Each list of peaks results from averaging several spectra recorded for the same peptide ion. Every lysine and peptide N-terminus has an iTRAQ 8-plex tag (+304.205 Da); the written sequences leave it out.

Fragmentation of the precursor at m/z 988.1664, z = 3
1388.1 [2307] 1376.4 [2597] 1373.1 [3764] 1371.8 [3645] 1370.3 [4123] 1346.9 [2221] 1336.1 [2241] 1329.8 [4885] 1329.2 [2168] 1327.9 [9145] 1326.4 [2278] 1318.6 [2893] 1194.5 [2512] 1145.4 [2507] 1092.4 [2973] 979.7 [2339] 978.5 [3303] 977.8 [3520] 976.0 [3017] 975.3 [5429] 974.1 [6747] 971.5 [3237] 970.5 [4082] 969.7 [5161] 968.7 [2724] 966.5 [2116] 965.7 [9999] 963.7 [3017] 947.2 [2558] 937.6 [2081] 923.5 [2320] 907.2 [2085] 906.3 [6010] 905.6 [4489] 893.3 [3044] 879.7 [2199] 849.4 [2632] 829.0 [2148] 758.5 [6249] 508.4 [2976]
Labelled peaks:
mz,ion
906.3,b14++
969.7,b6
970.5,b6 isotope
976.0,b16-H2O++
508.4,y2
849.4,b13++
879.7,y5
Candidate peptides:
1. VMAM(+15.99)ESEADALTQIGTDELEGK, 0.30
2. VM(+15.99)AMESEADALTQIGTDELEGK, 0.25
3. other, 0.45
The site of the modification is ambiguous.

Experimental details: Taxonomy: Arabidopsis thaliana. How were the ions fragmented? By CID. Fragment m/z values are accurate only to about 0.5.